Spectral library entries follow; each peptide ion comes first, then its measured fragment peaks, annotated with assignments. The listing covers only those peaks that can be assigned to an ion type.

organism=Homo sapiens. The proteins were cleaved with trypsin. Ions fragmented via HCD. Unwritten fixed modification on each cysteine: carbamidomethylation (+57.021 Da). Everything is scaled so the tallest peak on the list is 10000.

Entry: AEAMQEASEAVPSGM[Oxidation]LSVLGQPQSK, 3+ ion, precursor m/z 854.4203
147.114 (302) y1
185.094 (321) internal-PS
201.089 (826) b2
224.105 (1406) internal-PSG-H2O
226.120 (1172) internal-QP
234.147 (1032) y2
242.116 (1221) internal-PSG
272.126 (1142) b3
288.122 (492) internal-EAS
313.154 (490) internal-PQS
329.148 (488) internal-QEA
389.151 (742) internal-MQE
441.251 (578) y4-H2O
459.260 (10000) y4
460.191 (440) internal-EAMQ
502.239 (511) internal-PSGM[Oxidation]L
531.228 (563) b5
570.295 (881) y5-NH3
644.342 (8818) y6
660.267 (701) b6
722.883 (1509) y14(2+)
731.309 (886) b7
757.427 (5640) y7
800.329 (305) b8-H2O
818.340 (663) b8
856.497 (1870) y8
929.373 (506) b9-H2O
943.530 (3911) y9
947.385 (891) b9
1000.411 (573) b10-H2O
1018.424 (2047) b10
1056.617 (1159) y10
1099.480 (764) b11-H2O
1117.493 (2781) b11
1444.758 (368) y14
ID confidence: 99%